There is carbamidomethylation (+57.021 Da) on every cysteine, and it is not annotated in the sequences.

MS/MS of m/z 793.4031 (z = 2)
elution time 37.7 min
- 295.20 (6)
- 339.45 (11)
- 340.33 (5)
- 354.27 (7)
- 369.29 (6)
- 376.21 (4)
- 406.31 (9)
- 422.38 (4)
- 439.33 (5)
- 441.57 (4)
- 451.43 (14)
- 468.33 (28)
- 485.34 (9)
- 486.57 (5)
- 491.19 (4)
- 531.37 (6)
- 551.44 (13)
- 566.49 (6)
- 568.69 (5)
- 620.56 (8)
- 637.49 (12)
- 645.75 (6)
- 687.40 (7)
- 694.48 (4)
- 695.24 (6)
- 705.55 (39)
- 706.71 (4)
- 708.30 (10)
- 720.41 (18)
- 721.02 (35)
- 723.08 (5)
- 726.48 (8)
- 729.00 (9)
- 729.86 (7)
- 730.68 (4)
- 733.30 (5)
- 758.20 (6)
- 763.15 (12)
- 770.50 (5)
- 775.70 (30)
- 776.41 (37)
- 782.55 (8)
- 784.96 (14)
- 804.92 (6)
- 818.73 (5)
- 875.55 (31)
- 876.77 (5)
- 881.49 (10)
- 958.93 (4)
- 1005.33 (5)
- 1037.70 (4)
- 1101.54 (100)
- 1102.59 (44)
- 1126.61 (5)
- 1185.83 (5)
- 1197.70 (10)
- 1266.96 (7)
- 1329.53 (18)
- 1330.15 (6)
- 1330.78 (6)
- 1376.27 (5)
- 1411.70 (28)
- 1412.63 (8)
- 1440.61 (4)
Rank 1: KQGGNPEAVSSAVADR
Chance of being right: 99%
Modifications: none
Molecular formula: C64H108N22O25
Share of listed intensity explained: 52%
Cleavages seen: 8 of 15
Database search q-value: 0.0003
Precursor neutral mass: 1584.792 Da
Order not fixed by the main ion series: K1-Q2, G3-N5, P6-E7, V13-D15
What each peak is:
354.27 → b4-NH3
468.33 → b5-NH3
485.34 → b5
531.37 → y5
551.44 → y11^2
687.40 → y7-H2O
694.48 → b7-NH3
705.55 → y7
706.71 → y7+i
720.41 → y15-H2O^2
782.55 → b8
875.55 → y9
881.49 → b9
1037.70 → b11-H2O
1101.54 → y11
1102.59 → y11+i
1126.61 → b12
1197.70 → y12-H2O or a13
1329.53 → y14
1411.70 → b15
1412.63 → b15+i

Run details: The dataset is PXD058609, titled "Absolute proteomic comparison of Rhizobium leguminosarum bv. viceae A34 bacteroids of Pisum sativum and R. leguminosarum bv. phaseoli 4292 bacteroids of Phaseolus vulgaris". The sample: material: root nodule bacteroids. Digested with trypsin. Peptides were fragmented with CID and the spectra were recorded on LTQ Orbitrap. Fragment masses are of low resolution, good to about 0.5 m/z.